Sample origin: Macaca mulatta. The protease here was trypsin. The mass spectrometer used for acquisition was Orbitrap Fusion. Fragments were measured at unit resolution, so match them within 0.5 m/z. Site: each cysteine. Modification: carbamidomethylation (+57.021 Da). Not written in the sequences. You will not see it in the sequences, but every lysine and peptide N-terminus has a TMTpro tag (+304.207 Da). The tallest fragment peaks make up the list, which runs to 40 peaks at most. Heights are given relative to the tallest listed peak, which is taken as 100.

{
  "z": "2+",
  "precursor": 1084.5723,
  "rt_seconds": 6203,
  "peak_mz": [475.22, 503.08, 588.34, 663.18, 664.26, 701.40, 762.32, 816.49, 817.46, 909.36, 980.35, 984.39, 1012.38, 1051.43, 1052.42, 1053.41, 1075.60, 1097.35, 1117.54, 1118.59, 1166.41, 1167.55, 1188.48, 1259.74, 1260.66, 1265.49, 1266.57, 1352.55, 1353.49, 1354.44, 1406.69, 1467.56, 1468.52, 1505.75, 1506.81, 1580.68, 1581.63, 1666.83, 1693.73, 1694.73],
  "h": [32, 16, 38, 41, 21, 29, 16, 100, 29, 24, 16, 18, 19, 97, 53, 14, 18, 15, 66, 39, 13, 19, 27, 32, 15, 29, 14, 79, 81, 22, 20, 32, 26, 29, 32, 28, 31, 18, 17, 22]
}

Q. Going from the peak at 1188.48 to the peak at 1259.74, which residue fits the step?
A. The distance between the peaks is 71.26, which fits the residue mass of alanine (A), 71.04.

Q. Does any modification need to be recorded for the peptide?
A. Negative.

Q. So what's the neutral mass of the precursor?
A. Neutral mass = 2 × (m/z − 1.00728) = 2167.130 Da.

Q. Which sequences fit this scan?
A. GIILDSVDAAFVCPGSSR
Probability correct: 99%

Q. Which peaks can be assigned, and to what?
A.
m/z 475.22: b2+
m/z 503.08: y5+
m/z 588.34: b3+
m/z 663.18: y6+
m/z 664.26: y6+ M+1
m/z 701.40: b4+
m/z 762.32: y7+
m/z 816.49: b5+
m/z 817.46: b5+ M+1
m/z 909.36: y8+
m/z 980.35: y9+
m/z 984.39: b7-H2O+
m/z 1051.43: y10+
m/z 1052.42: y10+ M+1
m/z 1075.60: p-H2O++
m/z 1117.54: b8+
m/z 1118.59: b8+ M+1
m/z 1166.41: y11+
m/z 1188.48: b9+
m/z 1259.74: b10+
m/z 1260.66: b10+ M+1
m/z 1265.49: y12+
m/z 1266.57: y12+ M+1
m/z 1352.55: y13+
m/z 1353.49: y13+ M+1
m/z 1406.69: b11+
m/z 1467.56: y14+
m/z 1468.52: y14+ M+1
m/z 1505.75: b12+
m/z 1506.81: b12+ M+1
m/z 1580.68: y15+
m/z 1581.63: y15+ M+1
m/z 1693.73: y16+
m/z 1694.73: y16+ M+1

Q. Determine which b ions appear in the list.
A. b2, b3, b4, b5, b8, b9, b10, b11 and b12.

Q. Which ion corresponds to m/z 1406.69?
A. The ion b11+ gives the peak at m/z 1406.69; it corresponds to the first 11 residues (GIILDSVDAAF), charge 1+.